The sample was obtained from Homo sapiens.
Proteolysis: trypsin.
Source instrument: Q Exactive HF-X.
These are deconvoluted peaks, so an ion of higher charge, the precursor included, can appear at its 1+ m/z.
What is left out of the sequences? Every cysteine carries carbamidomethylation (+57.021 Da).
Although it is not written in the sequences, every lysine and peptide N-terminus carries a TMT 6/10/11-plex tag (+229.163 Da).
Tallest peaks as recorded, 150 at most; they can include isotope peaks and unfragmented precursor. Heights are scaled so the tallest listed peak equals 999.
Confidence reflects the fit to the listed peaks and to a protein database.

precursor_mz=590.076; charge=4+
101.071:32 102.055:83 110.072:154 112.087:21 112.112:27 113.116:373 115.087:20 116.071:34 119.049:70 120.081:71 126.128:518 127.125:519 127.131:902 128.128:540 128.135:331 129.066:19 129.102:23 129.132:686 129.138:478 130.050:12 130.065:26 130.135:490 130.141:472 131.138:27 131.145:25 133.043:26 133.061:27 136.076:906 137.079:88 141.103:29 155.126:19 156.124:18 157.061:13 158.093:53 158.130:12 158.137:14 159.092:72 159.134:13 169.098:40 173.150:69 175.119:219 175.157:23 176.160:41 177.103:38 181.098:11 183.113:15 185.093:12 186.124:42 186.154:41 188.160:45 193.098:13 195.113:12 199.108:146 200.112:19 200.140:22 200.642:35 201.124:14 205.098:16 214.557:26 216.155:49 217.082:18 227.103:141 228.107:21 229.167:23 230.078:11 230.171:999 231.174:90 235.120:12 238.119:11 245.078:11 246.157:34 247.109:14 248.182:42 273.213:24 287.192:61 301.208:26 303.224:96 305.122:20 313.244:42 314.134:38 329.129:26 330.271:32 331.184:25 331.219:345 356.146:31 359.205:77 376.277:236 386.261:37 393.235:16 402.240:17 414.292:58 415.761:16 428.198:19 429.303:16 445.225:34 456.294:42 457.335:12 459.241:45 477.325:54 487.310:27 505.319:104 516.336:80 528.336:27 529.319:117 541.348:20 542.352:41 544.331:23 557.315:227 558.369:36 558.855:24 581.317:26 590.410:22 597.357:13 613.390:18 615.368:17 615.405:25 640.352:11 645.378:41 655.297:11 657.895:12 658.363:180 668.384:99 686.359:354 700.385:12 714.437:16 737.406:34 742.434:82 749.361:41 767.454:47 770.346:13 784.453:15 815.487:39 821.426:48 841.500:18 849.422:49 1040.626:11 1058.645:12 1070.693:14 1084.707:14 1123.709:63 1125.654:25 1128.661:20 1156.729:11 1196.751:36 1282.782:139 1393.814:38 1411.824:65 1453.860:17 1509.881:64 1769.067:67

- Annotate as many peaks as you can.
  y1 (376.277), y2 (505.319), y3 (668.384), y4 (767.454), y7 (1282.782), y8 (1411.824), b1 (331.219), b3 (557.315), b4 (686.359), b5 (849.422), y2-H2O (487.310), y8-H2O (1393.814), a1 (303.224), a3 (529.319), a4 (658.363), a5 (821.426), int. PES (314.134), int. PEE (356.146), int. SAK (516.336), int. SAKV (615.405), int. ESAK (645.378), int. PESAK (742.434), int. PESAKV (841.500), immonium E (102.055), immonium Y (136.076), intact tag (230.171), reporter (126.128), reporter (127.125), reporter (127.131), reporter (128.128), reporter (128.135), reporter (129.132), reporter (129.138), reporter (130.135), reporter (130.141), reporter (131.138), reporter (131.145), immonium Y iso1 (137.079), intact tag iso1 (231.174)

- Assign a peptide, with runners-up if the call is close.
  TPEEYPESAKVYEK
How sure: firm, 99%

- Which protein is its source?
  N(G),N(G)-dimethylarginine dimethylaminohydrolase 1 (DDAH1, O94760), residues 238 to 251.

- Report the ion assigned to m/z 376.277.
  The ion at m/z 376.277 is y1, corresponding to the last residue (K), charge 1+.